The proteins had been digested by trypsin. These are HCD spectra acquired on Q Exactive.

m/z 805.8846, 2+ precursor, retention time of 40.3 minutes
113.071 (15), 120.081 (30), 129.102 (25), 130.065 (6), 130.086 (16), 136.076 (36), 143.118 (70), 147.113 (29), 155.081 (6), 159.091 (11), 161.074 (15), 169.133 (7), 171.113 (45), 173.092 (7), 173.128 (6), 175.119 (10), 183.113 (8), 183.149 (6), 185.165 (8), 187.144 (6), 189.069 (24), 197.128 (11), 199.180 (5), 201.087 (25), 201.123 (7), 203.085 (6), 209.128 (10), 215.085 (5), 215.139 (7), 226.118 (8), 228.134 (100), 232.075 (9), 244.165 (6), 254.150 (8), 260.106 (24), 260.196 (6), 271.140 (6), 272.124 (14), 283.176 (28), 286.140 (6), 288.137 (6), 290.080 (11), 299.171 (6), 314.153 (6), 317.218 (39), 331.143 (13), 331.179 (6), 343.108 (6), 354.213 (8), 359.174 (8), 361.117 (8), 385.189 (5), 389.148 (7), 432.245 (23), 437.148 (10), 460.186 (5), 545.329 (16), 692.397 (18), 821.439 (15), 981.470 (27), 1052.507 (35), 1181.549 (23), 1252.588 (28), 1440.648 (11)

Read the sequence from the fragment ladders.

For precursor m/z 805.8846 and charge 2+: neutral mass 1609.755 Da.

y ladder, read from the C-terminal end, beginning with water plus a proton (19.018):
y1 147.113: +128.095 = K
y2 260.196: +113.083 = L/I
y3 317.218: +57.022 = G
y4 432.245: +115.027 = D
y5 545.329: +113.084 = L/I
y6 692.397: +147.068 = F
y7 821.439: +129.042 = E
y8 981.470: +160.031 = C(+57.02)
y9 1052.507: +71.037 = A
y10 1181.549: +129.042 = E
y11 1252.588: +71.039 = A
y13 1440.648: +188.060 = maybe G + M, or S + T; order not shown
Going from the last y ion to the whole peptide (MH+): 170.11 = maybe A + V, or G + L/I; order not shown

Reading the b ions from the N-terminus, with a proton (1.007) as the start:
b2 171.113: +170.106 = maybe A + V, or G + L/I; order not shown
b3 228.134: +57.021 = G
b4 359.174: +131.040 = M

Reading, N- to C-terminus: <gap 170.106>GMAEAC(cam)EFLDGLK (unresolved stretches are given as masses). L stands for leucine or isoleucine, which have the same mass.

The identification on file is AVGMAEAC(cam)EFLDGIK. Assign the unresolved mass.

- AV: calculated 170.106, observed 170.106
Peptide mass: 1609.748 Da (calculated).

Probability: 99%
Ions assigned:
| m/z | ion |
|---|---|
| 120.081 | imm F |
| 129.102 | y1-H2O |
| 130.086 | y1-NH3 |
| 143.118 | a2 |
| 147.113 | y1 |
| 161.074 | internal GM-CO |
| 171.113 | b2 |
| 173.092 | internal AE-CO |
| 189.069 | internal GM |
| 201.087 | internal AE |
| 203.085 | internal MA |
| 228.134 | b3 |
| 232.075 | internal AC(cam) |
| 260.106 | internal GMA |
| 260.196 | y2 |
| 272.124 | internal AEA |
| 286.140 | internal LDG |
| 288.137 | internal VGM |
| 290.080 | internal C(cam)E |
| 317.218 | y3 |
| 331.179 | a4 |
| 343.108 | internal EAC(cam)-H2O |
| 359.174 | b4 |
| 361.117 | internal EAC(cam) |
| 389.148 | internal GMAE |
| 432.245 | y4 |
| 437.148 | internal C(cam)EF |
| 545.329 | y5 |
| 692.397 | y6 |
| 821.439 | y7 |
| 981.470 | y8 |
| 1052.507 | y9 |
| 1181.549 | y10 |
| 1252.588 | y11 |
| 1440.648 | y13 |